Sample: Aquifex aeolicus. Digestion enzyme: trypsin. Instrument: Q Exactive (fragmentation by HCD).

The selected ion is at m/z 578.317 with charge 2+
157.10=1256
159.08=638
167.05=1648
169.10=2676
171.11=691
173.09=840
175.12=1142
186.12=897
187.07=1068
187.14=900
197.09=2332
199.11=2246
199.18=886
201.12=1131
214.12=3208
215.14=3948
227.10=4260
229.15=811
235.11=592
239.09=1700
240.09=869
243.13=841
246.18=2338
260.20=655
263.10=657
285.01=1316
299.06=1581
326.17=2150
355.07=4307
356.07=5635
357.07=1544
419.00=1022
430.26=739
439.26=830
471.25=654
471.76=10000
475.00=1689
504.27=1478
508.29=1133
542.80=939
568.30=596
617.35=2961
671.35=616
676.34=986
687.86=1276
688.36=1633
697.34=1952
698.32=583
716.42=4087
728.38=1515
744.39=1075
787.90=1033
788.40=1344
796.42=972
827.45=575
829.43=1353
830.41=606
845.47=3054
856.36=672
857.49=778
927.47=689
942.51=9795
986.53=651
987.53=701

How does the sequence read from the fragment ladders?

The precursor's neutral mass is 1154.619 Da, given m/z 578.317 and charge 2+.

y-ion series, C-terminus onward, starting at 19.018 (water plus a proton):
y2 246.18: +227.16 = maybe K + V; order not shown
y4 504.27: +258.09 = tentatively E + E
y5 617.35: +113.08 = L/I
y6 716.42: +99.07 = V
y7 845.47: +129.05 = E
y8 942.51: +97.04 = P
From the final y ion to the whole peptide (MH+): 213.12 = maybe G + R, or N + V; order not shown

Result: <gap 213.12>PEVL<gap 258.09><gap 227.16>, incomplete where a mass is shown. L is written for L/I.

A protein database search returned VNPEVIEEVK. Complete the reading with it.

213.12: VN, 213.111 by calculation
258.09: EE, 258.085 by calculation
227.16: VK, 227.163 by calculation
The whole peptide comes to 1154.618 Da, against 1154.619 measured.

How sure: 99%
Marked peaks:
- y(8)^2, 471.76
- y(8), 942.51
- y(6), 716.42
- b(2), 214.12
- y(7), 845.47
- y(5), 617.35
- y(2), 246.18
- b(2)-NH3, 197.09
- internal PEV, 326.17
- y(4), 504.27
- a(2), 186.12
- internal PEVI, 439.26
- y(2)-NH3, 229.15
- internal EVIE, 471.25
- internal PEVIE, 568.30
- y(7)-H2O, 827.45